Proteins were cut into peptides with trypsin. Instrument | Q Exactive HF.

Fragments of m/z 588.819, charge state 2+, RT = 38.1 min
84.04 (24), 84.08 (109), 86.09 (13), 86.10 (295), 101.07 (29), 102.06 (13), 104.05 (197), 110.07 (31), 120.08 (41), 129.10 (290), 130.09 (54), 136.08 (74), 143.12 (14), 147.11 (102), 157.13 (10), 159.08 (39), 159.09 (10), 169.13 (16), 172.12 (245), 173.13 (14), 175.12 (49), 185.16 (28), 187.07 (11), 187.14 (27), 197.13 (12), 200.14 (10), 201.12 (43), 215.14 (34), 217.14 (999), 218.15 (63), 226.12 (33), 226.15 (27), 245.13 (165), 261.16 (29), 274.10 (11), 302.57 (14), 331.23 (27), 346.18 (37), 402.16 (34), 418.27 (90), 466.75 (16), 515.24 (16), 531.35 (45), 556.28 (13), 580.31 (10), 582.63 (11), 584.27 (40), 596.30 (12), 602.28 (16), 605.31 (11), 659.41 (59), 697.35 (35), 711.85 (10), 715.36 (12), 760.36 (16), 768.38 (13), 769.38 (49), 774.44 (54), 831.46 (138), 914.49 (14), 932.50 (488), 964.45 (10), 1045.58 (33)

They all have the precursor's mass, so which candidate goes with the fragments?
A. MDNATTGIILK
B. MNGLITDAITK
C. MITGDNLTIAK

Select C (MITGDNLTIAK). Looking at matched b and y ions, we get 2 for A, 2 for B and 11 for C.

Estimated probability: 0.99
Labelled peaks: 84.08: K-NH3 immonium, 86.10: L/I immonium, 104.05: M immonium, 129.10: y_1-H2O, 130.09: y_1-NH3, 147.11: y_1, 159.08: internal TG, 187.14: internal IT-CO, 197.13: internal IT-H2O, 200.14: y_2-H2O, 201.12: y_2-NH3, 215.14: internal IT, 217.14: a_2, 218.15: y_2, 245.13: b_2, 274.10: internal TGD, 331.23: y_3, 346.18: b_3, 466.75: y_9²⁺, 580.31: prec-NH3²⁺, 659.41: y_6, 774.44: y_7, 831.46: y_8, 914.49: y_9-H2O, 932.50: y_9, 1045.58: y_10